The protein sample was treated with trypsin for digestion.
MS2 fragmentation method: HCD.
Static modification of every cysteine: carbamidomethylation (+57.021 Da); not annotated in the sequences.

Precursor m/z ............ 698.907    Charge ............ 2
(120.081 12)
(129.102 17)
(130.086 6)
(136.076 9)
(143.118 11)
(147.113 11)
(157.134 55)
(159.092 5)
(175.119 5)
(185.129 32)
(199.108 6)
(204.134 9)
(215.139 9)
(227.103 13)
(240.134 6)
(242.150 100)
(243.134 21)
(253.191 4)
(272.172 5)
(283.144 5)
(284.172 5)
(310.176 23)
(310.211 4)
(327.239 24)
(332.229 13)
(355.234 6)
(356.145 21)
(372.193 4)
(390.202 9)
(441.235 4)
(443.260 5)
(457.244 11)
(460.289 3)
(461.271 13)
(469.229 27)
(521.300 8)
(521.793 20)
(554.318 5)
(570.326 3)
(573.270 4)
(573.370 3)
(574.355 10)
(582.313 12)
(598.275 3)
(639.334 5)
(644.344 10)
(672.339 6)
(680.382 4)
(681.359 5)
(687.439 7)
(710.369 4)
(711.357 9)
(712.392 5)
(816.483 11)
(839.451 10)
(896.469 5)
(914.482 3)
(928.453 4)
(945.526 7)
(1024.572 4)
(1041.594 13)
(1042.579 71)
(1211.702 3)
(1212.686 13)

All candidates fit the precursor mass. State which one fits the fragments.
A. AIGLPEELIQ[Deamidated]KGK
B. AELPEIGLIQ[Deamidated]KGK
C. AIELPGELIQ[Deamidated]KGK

A, peptide AIGLPEELIQ[Deamidated]KGK. In terms of matched b and y ions, the counts are 15 for A, 7 for B and 10 for C.

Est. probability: 99%
Matched peaks: y1-H2O (129.102), y1-NH3 (130.086), y1 (147.113), a2 (157.134), b2 (185.129), int PE-CO (199.108), y2 (204.134), int EL-CO (215.139), int PE (227.103), b3 (242.150), int EL (243.134), a4 (327.239), y3 (332.229), b4 (355.234), int PEE (356.145), y4-H2O (443.260), y4 (461.271), int LPEE (469.229), y9++ (521.793), y5 (574.355), int PEELI (582.313), y6 (687.439), b7 (710.369), int PEELIQ[Deamidated] (711.357), y7 (816.483), y8 (945.526), y9-H2O (1024.572), y9 (1042.579), y11 (1212.686)